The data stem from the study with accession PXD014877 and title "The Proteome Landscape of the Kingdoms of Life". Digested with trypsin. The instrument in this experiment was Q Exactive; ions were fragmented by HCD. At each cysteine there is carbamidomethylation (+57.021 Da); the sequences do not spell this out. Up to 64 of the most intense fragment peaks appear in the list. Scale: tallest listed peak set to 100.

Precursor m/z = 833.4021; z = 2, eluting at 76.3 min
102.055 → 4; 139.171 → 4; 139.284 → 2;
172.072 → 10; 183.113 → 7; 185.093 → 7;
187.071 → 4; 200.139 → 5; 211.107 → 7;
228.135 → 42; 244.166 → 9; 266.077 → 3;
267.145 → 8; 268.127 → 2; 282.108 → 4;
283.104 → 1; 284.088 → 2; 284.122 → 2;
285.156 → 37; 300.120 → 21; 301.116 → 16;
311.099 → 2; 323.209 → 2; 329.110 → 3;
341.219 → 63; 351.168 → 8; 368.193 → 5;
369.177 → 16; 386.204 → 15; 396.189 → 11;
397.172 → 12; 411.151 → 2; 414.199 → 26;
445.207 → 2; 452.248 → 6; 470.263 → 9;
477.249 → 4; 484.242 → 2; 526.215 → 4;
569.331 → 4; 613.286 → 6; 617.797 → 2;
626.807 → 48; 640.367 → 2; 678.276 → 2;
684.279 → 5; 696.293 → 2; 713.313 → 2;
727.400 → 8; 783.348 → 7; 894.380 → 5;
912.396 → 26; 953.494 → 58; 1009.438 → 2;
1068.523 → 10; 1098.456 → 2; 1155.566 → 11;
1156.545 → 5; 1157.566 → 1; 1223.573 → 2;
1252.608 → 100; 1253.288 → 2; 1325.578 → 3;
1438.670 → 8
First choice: LNGEPSDPESAVEPPK [99%]
Chemical formula: C71H112N18O28 | Precursor mass error: +0.2 ppm | Explained intensity: 82% | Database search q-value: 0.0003
Identified fragments: 102.055 [Imm-E], 172.072 [int NG], 185.093 [int PS], 187.071 [int GE], 200.139 [a2], 211.107 [b2-NH3], 228.135 [b2], 244.166 [y2], 267.145 [b3-H2O], 268.127 [b3-NH3], 282.108 [int PSD-H2O], 283.104 [int NGE-H2O], 285.156 [b3], 300.120 [int PSD], 301.116 [int NGE], 323.209 [y3-H2O], 341.219 [y3], 386.204 [a4], 396.189 [b4-H2O], 397.172 [b4-NH3], 414.199 [b4], 452.248 [y4-H2O], 470.263 [y4], 477.249 [y9++], 484.242 [int PESAV], 526.215 [int PSDPE], 569.331 [y5], 613.286 [int PESAVE], 617.797 [y12-H2O++], 626.807 [y12++], 640.367 [y6], 713.313 [b7], 727.400 [y7], 953.494 [y9], 1068.523 [y10], 1252.608 [y12], 1325.578 [b13], 1438.670 [y14]